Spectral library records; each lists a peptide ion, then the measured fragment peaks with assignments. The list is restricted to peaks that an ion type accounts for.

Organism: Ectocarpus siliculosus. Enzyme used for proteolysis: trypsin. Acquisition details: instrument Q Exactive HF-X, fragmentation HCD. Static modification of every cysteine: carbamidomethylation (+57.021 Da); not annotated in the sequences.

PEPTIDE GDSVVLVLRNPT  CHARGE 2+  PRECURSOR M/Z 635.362
peak 102.055 / 19 (y1-H2O)
peak 159.113 / 12 (SV-CO internal)
peak 185.165 / 15 (VL-CO internal)
peak 187.108 / 14 (SV internal)
peak 213.160 / 15 (VL internal)
peak 217.118 / 42 (y2)
peak 242.077 / 28 (b3-H2O)
peak 260.088 / 38 (b3)
peak 286.178 / 12 (SVV internal)
peak 313.151 / 45 (y3-H2O)
peak 331.161 / 28 (y3)
peak 341.145 / 55 (b4-H2O)
peak 359.156 / 36 (b4)
peak 430.230 / 15 (a5)
peak 440.213 / 13 (b5-H2O)
peak 458.224 / 15 (b5)
peak 487.263 / 36 (y4)
peak 600.346 / 66 (y5)
peak 699.415 / 69 (y6)
peak 812.499 / 100 (y7)
peak 911.568 / 68 (y8)
peak 939.563 / 12 (b9)
peak 1053.604 / 14 (b10)
ID confidence: 99%

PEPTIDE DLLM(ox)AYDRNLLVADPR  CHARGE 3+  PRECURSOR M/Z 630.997
peak 136.076 / 6 (Imm-Y)
peak 175.119 / 11 (y1)
peak 201.123 / 21 (a2)
peak 229.118 / 14 (b2)
peak 254.160 / 2 (y2-H2O)
peak 255.144 / 3 (y2-NH3)
peak 261.126 / 2 (LM(ox) internal)
peak 272.172 / 100 (y2)
peak 342.202 / 5 (b3)
peak 489.238 / 2 (b4)
peak 557.304 / 6 (y5)
peak 611.299 / 3 (b10++)
peak 670.386 / 4 (y6)
peak 701.873 / 3 (y12++)
peak 743.390 / 2 (y13-CH4SO++)
peak 775.394 / 4 (y13++)
peak 1108.514 / 3 (b9)
peak 1221.603 / 3 (b10)
ID confidence: 99%